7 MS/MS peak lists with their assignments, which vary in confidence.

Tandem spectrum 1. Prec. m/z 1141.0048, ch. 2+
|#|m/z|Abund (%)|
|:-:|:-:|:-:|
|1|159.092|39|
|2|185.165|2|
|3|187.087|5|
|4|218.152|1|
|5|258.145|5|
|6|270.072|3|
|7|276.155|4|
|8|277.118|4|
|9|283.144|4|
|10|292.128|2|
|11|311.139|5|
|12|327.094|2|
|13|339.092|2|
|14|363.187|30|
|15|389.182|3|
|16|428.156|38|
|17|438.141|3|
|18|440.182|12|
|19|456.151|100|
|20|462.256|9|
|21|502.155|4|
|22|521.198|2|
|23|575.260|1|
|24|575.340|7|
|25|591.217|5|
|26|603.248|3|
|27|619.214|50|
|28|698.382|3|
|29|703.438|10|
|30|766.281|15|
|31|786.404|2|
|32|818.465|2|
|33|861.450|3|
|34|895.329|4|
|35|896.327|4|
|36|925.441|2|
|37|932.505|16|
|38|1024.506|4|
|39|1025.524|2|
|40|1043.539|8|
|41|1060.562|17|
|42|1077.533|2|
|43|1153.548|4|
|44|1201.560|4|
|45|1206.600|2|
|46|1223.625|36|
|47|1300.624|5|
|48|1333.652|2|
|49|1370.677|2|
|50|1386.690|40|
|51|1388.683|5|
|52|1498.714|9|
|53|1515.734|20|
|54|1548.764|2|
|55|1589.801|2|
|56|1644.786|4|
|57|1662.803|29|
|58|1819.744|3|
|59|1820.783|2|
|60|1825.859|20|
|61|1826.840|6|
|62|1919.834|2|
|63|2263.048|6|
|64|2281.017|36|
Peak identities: 276.155 y2 +EK, 363.187 y3 +S, 462.256 y4 +V, 575.340 y5 +L, 703.438 y6 +K, 818.465 y7 +D, 932.505 y8 +N, 1060.562 y9 +Q, 1223.625 y10 +Y, 1386.690 y11 +Y, 1515.734 y12 +E, 1662.803 y13 +F, 1825.859 y14 +Y, 270.072 b3 +DN(-nh3)G, 456.151 b4 +W, 619.214 b5 +Y, 766.281 b6 +F, 895.329 b7 +E, 1819.744 b14, 258.145 y2-18, 1043.539 y9-17, 1206.600 y10-17, 1498.714 y12-17, 1644.786 y13-18, 438.141 b4-18, 428.156 a4, 591.217 a5, 2281.017 prec, 277.118 internal FE, 283.144 internal YF-28, 292.128 internal YQ, 311.139 internal YF, 440.182 internal YFE, 521.198 internal YQND, 603.248 internal YFEY, 159.092 immonium W, 896.327 b7 iso1
Best candidate: DN(-nh3)GWYFEYYQNDKLVSEK, probability 0.70

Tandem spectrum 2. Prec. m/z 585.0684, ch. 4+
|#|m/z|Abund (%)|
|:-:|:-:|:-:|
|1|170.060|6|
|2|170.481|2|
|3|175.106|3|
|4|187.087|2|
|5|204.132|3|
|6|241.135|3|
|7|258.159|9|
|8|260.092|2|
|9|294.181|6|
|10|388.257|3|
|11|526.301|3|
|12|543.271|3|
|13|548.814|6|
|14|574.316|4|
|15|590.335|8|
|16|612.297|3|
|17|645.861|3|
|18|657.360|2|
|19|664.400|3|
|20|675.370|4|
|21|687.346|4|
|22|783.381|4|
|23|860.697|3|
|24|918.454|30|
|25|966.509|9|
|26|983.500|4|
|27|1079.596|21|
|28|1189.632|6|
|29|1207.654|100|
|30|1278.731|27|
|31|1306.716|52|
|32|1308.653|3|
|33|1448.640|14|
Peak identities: 204.132 y2 +GK, 388.257 y4 +AL, 574.316 y6 +GE, 675.370 y7 +T, 918.454 y10 +N(deam)GA, 966.509 b8, 1079.596 b9 +L, 1207.654 b10 +Q, 1306.716 b11 +V, 657.360 y7-18, 1189.632 b10-18, 1278.731 a11
Best candidate: QRPREEVALQVIN(deam)GATGEALGK, probability 0.90
Mods: deamidation on N13
Theoretical neutral mass: 2336.2448 Da
Intensity explained: 74%
Cleavages seen: 9 of 21
Protein: Endothelin-converting enzyme/putative endopeptidase (SAMN05444388_108136, A0A1M5RHI3)
Location: 358-379
Protein's organism: Flavobacterium johnsoniae

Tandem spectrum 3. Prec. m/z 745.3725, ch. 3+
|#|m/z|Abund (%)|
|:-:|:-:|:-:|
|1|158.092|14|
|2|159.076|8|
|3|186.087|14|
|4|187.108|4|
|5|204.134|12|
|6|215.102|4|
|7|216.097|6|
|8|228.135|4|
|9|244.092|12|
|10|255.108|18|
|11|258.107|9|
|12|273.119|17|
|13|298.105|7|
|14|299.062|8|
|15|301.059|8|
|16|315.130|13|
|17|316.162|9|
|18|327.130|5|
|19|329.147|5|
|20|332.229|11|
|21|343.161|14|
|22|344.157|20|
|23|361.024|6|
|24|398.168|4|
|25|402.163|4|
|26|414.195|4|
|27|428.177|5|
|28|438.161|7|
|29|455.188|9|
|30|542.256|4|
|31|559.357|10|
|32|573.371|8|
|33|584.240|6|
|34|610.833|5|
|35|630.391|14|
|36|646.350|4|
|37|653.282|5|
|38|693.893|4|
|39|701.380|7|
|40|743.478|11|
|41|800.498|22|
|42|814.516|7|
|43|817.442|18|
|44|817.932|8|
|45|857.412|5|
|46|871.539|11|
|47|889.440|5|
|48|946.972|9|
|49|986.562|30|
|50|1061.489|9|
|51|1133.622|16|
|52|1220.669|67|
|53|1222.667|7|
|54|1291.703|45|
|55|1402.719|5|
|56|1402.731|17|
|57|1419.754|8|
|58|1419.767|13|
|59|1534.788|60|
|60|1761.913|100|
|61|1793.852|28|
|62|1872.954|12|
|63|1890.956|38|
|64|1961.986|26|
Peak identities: 204.134 y1 +K(cam), 332.229 y2 +K, 559.357 y4 +NI, 630.391 y5 +A, 743.478 y6 +I, 800.498 y7 +G, 871.539 y8 +A, 986.562 y9 +D, 1133.622 y10 +F, 1220.669 y11 +S, 610.833 y11^2, 1291.703 y12 +A, 646.350 y12^2, 1419.754 y13 +Q, 1534.788 y14 +D, 1761.913 y17 +GAV, 1890.956 y18 +E, 1961.986 y19 +A, 159.076 b2 +GT, 273.119 b3 +N, 344.157 b4 +A, 187.108 y1-17, 1402.731 y13-17, 701.380 y13-18^2, 1872.954 y18-18, 255.108 b3-18, 327.130 b4-17, 455.188 b5-18, 316.162 a4, 158.092 internal NA-28, 186.087 internal NA, 215.102 internal VD, 216.097 internal TN, 228.135 internal NI, 244.092 internal DQ, 258.107 internal AEG, 315.130 internal NAE, 329.147 internal AEGA, 343.161 internal VDQ, 402.163 internal DQAS, 414.195 internal AVDQ
Best candidate: GTNAEGAVDQASFDAGIANIKK(cam), probability 0.70

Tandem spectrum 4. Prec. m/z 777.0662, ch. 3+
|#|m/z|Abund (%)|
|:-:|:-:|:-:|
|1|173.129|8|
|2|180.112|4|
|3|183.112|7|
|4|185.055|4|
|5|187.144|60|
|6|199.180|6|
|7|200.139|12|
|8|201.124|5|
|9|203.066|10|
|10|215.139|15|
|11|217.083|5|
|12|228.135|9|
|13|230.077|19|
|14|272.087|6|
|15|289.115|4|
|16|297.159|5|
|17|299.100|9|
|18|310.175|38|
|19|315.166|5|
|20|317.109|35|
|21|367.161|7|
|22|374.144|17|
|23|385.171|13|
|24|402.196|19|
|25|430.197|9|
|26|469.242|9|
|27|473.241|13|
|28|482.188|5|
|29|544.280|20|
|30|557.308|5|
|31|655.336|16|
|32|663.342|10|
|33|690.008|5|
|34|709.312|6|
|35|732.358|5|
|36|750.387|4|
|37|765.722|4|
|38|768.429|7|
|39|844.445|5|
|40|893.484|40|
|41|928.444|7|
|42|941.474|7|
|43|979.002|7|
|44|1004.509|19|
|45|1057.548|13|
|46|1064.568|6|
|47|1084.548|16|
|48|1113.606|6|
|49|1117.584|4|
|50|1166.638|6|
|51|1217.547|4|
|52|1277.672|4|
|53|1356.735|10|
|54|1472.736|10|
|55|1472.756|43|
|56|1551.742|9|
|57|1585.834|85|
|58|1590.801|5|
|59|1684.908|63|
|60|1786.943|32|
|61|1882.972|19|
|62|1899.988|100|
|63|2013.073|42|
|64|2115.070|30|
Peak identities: 310.175 y2 +YK, 473.241 y3 +Y, 544.280 y4 +A, 928.444 y8, 1084.548 y9 +R, 663.342 y11^2 +QI, 1472.756 y12 +F, 1585.834 y13 +I, 1684.908 y14 +V, 893.484 y15^2 +T, 1899.988 y16 +N, 2013.073 y17 +L, 203.066 b2 +SN(deam), 317.109 b3 +N, 430.197 b4 +L, 1004.509 b9, 1882.972 y16-17, 185.055 b2-18, 299.100 b3-18, 289.115 a3, 402.196 a4, 173.129 internal TV-28, 183.112 internal TV-18, 200.139 internal NL-28, 201.124 internal TV, 228.135 internal NL, 230.077 internal N(deam)N, 315.166 internal NTV, 385.171 internal PTAD
Best candidate: SN(deam)NLNTVIFQIRPTADAYYK, probability 0.85; alternatively SNN(deam)LNTVIFQIRPTADAYYK, probability 0.15
The doubt is over which residue is modified.
Mods: deamidation on N2
Theoretical neutral mass: 2328.1750 Da
Intensity explained: 66%
Cleavages seen: 13 of 19

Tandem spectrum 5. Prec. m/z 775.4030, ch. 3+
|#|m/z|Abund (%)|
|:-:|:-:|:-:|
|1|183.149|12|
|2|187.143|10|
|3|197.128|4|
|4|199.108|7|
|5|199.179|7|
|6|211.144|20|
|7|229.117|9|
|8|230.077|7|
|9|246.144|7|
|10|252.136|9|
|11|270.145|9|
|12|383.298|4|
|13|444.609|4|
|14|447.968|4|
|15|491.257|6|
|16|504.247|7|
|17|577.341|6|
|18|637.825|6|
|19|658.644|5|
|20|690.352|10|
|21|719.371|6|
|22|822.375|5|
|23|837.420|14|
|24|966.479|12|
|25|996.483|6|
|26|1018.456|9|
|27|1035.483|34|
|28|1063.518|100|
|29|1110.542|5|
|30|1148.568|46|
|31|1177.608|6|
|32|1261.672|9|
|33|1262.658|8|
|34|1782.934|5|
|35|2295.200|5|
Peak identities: 491.257 y4, 690.352 y6 +AQ, 837.420 y7 +F, 966.479 y8 +E, 1063.518 y9 +P, 230.077 b2 +DN, 822.375 b7, 1035.483 b10 +GGV, 1148.568 b11 +L, 1261.672 b12 +L, 1018.456 b10-17, 183.149 internal LP-28, 211.144 internal LP, 229.117 internal DI
Best candidate: DNNDILHGGVLLPEFAQSWAK, probability 0.90
Mods: none
Theoretical neutral mass: 2323.1597 Da
Intensity explained: 69%
Cleavages seen: 9 of 20
Protein: Glucosylceramidase (SAMN05444388_101371, A0A1M5GEM5)
Location: 190-210
Protein's organism: Flavobacterium johnsoniae

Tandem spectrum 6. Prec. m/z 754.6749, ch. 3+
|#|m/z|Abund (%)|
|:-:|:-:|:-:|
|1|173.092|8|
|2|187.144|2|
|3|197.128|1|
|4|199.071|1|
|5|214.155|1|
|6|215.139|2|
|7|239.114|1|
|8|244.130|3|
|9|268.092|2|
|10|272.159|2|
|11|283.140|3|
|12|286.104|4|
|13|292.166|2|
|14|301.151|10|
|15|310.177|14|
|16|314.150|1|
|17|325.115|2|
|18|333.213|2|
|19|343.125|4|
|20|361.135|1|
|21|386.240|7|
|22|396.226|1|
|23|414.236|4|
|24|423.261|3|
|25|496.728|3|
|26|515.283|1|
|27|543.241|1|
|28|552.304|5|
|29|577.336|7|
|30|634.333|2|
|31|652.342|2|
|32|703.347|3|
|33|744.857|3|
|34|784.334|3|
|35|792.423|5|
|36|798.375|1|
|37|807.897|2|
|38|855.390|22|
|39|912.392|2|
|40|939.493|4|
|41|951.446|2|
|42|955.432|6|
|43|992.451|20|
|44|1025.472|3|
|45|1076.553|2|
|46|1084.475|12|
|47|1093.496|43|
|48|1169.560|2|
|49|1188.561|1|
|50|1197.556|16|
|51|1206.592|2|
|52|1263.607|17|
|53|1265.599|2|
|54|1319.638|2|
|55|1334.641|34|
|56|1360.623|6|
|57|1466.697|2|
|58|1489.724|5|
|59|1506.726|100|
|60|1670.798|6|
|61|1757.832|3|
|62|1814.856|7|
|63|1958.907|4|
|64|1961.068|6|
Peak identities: 333.213 y3 +SVK, 577.336 y5 +PF, 792.423 y7 +SQ, 939.493 y8 +F, 1076.553 y9 +H, 1319.638 y11 +DQ, 1466.697 y12 +F, 1670.798 y14 +GF, 1757.832 y15 +S, 1814.856 y16 +G, 951.446 y17^2 +S, 1958.907 y18 +G, 361.135 b4, 199.071 b2-18, 286.104 b3-18, 343.125 b4-18
Best candidate: (fo)-TSSGSGSGFFDQHFSQPFSVK, probability 0.30

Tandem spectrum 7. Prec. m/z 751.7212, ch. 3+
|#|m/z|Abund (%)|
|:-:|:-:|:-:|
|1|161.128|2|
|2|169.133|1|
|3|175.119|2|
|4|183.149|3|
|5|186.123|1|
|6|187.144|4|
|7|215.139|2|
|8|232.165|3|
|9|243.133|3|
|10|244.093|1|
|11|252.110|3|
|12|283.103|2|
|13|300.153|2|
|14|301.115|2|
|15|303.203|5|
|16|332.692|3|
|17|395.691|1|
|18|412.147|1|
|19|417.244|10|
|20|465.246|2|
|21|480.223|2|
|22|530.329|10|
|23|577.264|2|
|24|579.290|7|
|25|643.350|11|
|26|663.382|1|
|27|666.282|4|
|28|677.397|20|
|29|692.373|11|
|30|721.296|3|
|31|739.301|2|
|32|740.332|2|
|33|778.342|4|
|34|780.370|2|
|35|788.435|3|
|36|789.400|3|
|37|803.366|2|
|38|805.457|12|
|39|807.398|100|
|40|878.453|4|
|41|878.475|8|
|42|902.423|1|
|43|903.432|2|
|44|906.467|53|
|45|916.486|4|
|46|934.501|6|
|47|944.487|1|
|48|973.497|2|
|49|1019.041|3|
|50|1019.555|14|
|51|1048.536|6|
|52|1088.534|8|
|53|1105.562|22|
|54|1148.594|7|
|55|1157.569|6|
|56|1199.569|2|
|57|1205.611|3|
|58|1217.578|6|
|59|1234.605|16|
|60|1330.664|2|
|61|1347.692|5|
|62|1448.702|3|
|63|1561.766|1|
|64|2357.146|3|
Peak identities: 692.373 y6, 1561.766 b14
Best candidate: VDIDGRLYTAQELSAMTLQ(deam)K, probability 0.20; alternatively VDIDGRLYTAQELSAMTLQK selected as M+1, probability 0.15
Deamidation and a 13C precursor both add about 1 Da.

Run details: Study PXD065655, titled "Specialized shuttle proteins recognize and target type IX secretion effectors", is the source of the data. The sample analysed here came from Flavobacterium johnsoniae. The enzyme used for digestion was trypsin. The mass spectrometer used for acquisition was Q Exactive Plus. Fragments with a clear isotope pattern were recalculated as singly charged ions.